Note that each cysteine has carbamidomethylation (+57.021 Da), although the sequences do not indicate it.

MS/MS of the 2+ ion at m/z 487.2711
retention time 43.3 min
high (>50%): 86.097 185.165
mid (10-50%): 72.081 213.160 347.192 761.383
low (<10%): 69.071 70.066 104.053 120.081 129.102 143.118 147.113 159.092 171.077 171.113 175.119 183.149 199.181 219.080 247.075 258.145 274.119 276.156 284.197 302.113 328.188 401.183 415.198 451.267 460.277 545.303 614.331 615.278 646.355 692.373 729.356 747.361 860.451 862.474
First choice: IVDWLAEK, 0.99
Modifications: none | Theoretical neutral mass: 972.5280 Da | Explained intensity: 81% | Bond coverage: 7 of 7 | Stretches of unproven order: none
Annotation: 72.08: immonium V | 86.10: immonium L/I | 129.10: y1-H2O | 147.11: y1 | 159.09: immonium W | 185.17: a2 | 213.16: b2 | 258.15: y2-H2O | 274.12: internal DW-CO | 276.16: y2 | 302.11: internal DW | 328.19: b3 | 347.19: y3 | 401.18: internal VDW | 415.20: internal DWL | 460.28: y4 | 646.36: y5 | 761.38: y6 | 860.45: y7

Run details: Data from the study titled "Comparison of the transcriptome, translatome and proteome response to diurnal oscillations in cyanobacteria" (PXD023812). The sample originates from Synechocystis sp. PCC 6803 substr. GT-I. The sample: strain: PCC 6803 substrain GT-I; material: cells; medium: BG-11; setting: turbidostat photobioreactor, artificial day-night light regime, 7% CO2. The digesting enzyme was trypsin. The measurements used Q Exactive HF as the mass spectrometer and HCD for fragmentation.